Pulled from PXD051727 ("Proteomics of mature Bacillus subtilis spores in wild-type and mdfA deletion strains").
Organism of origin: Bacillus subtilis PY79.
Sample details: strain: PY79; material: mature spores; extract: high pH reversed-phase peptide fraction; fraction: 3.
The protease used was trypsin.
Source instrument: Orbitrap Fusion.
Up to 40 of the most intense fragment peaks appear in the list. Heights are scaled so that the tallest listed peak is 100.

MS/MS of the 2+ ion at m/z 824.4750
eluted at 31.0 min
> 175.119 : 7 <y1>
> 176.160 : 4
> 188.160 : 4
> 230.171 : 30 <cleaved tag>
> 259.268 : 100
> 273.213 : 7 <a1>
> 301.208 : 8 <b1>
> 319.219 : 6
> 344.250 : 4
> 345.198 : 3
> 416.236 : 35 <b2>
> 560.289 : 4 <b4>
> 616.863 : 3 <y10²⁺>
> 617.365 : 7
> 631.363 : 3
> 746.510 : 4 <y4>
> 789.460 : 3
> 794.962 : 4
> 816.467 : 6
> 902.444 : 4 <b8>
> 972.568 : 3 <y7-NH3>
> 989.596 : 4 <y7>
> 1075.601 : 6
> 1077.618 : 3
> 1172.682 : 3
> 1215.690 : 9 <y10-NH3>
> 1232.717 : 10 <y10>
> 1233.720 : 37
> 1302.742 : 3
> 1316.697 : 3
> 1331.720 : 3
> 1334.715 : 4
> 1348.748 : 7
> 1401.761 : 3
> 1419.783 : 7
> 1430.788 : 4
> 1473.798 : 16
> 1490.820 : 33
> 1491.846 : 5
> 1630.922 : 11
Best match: (+229.16)-AN(+0.98)GSVGGEITK(+229.16)R
How sure: 99%
Other contenders: nothing close
Mods: a TMT 6/10/11-plex tag on the N-terminus, deamidation on N2 and a TMT 6/10/11-plex tag on K11 | Calculated mass: 1646.9357 Da | Explained intensity: 30% | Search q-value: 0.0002 | Measured neutral mass: 1646.935 Da | Order not shown by the fragments: G3-S4, G6-E8, I9-K11